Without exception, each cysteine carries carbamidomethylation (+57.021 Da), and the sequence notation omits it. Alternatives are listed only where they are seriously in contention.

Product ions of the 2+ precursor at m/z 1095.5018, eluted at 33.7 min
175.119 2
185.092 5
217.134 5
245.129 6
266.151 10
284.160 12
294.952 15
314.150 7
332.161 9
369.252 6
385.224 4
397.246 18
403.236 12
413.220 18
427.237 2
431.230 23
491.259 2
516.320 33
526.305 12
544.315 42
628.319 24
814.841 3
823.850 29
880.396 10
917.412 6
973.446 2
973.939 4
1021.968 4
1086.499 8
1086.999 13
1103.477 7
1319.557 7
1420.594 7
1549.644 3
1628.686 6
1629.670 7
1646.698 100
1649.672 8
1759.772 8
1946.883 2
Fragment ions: 175.119 y1; 491.259 y4; 628.319 y5; 917.412 y8; 1103.477 y10; 1319.557 y12; 1420.594 y13; 1549.644 y14; 1646.698 y15; 823.850 y15^2+; 1759.772 y16; 880.396 y16^2+; 973.446 y18^2+; 1021.968 y19^2+; 245.129 b2; 332.161 b3; 431.230 b4; 544.315 b5; 1628.686 y15-H2O; 1629.670 y15-NH3; 814.841 y15-H2O^2+; 314.150 b3-H2O; 413.220 b4-H2O; 526.305 b5-H2O; 217.134 a2; 403.236 a4; 516.320 a5; 1086.499 prec-H2O^2+; 1086.999 prec-NH3^2+; 185.092 int(PS); 266.151 int(PSV-H2O); 284.160 int(PSV); 397.246 int(PSVI)
Putative IDs:
* FPSVIPETSEGESSDHTTNR (99%)
Chemical formula: C91H140N26O37; Theoretical neutral mass: 2188.9873 Da; Error: +0.8 ppm; Intensity explained: 92%; Backbone bonds with an ion: 13 of 19; From protein: Dapper homolog 2 (DACT2, Q5SW24); Position in protein: 674-693; Neutral mass: 2188.989 Da; Stretches of unproven order: S9-E10, G11-E12, S13-D15, T17-N19

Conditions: Species sampled: Homo sapiens. The enzyme used for digestion was trypsin. Ions fragmented via HCD.